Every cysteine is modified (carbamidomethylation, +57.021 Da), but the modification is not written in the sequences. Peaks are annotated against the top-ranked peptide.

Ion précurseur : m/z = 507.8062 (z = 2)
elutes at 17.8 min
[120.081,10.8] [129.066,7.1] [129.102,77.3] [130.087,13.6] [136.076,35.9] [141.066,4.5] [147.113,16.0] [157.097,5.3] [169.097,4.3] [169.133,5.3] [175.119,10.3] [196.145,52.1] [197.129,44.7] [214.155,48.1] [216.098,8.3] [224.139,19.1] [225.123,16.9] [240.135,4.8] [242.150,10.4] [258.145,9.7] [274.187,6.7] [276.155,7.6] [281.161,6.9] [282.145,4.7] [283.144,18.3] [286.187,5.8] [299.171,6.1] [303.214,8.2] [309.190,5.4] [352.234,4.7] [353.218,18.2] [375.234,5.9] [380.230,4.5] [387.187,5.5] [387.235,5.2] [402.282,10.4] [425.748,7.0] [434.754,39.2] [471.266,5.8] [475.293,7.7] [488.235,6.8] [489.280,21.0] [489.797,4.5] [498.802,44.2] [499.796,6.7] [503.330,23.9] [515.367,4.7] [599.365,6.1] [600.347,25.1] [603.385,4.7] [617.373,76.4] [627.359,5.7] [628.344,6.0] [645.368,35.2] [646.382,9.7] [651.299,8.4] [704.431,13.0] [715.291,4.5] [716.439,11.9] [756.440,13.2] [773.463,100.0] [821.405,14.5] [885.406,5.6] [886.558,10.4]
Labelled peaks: {"y(1) +K": 147.113, "y(2) +R": 303.214, "y(3) +V": 402.282, "y(4) +T": 503.330, "y(5) +N": 617.373, "y(5)^2": 309.190, "y(6) +V": 716.439, "y(7) +G": 773.463, "y(7)^2": 387.235, "b(2) +QL": 242.150, "b(3) +G": 299.171, "b(8)^2": 434.754, "y(1)-H2O": 129.102, "y(1)-NH3": 130.087, "y(2)-NH3": 286.187, "y(5)-H2O": 599.365, "y(5)-NH3": 600.347, "y(7)-NH3": 756.440, "b(2)-H2O": 224.139, "b(2)-NH3": 225.123, "b(3)-H2O": 281.161, "b(3)-NH3": 282.145, "b(4)-H2O": 380.230, "b(8)-H2O^2": 425.748, "a(2)": 214.155, "prec-H2O^2": 498.802, "internal GV": 157.097, "internal NT": 216.098, "internal NTVR": 471.266}
Sequence: QLGVNTVRK
How sure: 0.99
Calculated mass: 1013.5982 Da
Precursor mass error: -0.3 ppm
Matched intensity: 60%
Measured neutral mass: 1013.598 Da
Order taken from the database: Q1-L2

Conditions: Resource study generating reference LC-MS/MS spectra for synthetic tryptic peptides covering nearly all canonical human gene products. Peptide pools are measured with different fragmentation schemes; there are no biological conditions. Sample conditions: run type: standard. Peptide fragmentation: HCD. No biological sample was used; the peptides were synthesised.